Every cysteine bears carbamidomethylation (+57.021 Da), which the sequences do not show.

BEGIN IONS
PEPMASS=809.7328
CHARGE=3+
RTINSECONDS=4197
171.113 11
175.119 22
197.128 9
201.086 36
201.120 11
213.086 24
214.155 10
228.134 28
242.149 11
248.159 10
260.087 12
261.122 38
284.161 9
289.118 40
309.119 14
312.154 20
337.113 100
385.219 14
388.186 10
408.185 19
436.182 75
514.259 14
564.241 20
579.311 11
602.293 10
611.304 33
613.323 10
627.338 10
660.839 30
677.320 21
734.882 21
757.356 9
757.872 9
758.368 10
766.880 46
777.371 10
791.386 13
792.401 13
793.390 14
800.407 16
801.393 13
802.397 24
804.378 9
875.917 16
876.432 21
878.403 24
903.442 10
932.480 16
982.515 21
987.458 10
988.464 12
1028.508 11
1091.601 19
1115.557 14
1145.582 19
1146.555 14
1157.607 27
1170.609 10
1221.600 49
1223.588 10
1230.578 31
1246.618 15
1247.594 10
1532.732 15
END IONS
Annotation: 248.159 is y2; 385.219 is y3; 613.323 is y5; 1221.600 is y10; 611.304 is y10^2+; 660.839 is y11^2+; 1532.732 is y13; 766.880 is y13^2+; 802.397 is y14^2+; 875.917 is y15^2+; 932.480 is y16^2+; 337.113 is b4; 436.182 is b5; 564.241 is b6; 677.320 is b7; 1157.607 is y10-CH4SO; 602.293 is y10-H2O^2+; 734.882 is y13-CH4SO^2+; 757.872 is y13-H2O^2+; 758.368 is y13-NH3^2+; 793.390 is y14-H2O^2+; 878.403 is b9-NH3; 309.119 is a4; 408.185 is a5; 197.128 is int VP; 213.086 is int PD; 214.155 is int QI-CO; 228.134 is int VQ; 242.149 is int QI; 312.154 is int PDV
Assignment: GGAEVQIFAPDVPQM[Oxidation]HVIDHTK + a sodium ion in place of a proton (+21.982 Da) (site open)
How sure: leaning, 80%
Runners-up: GGAEVQIFAPDVPQMH[Oxidation]VIDHTK with a sodium ion in place of a proton (+21.982 Da); the site is not settled [doubtful, 5%]
Localization is not certain.
Precursor neutral mass: 2426.177 Da

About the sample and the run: Species of origin: Mus musculus. Peptides were generated by digestion with trypsin. The spectra were recorded with HCD fragmentation.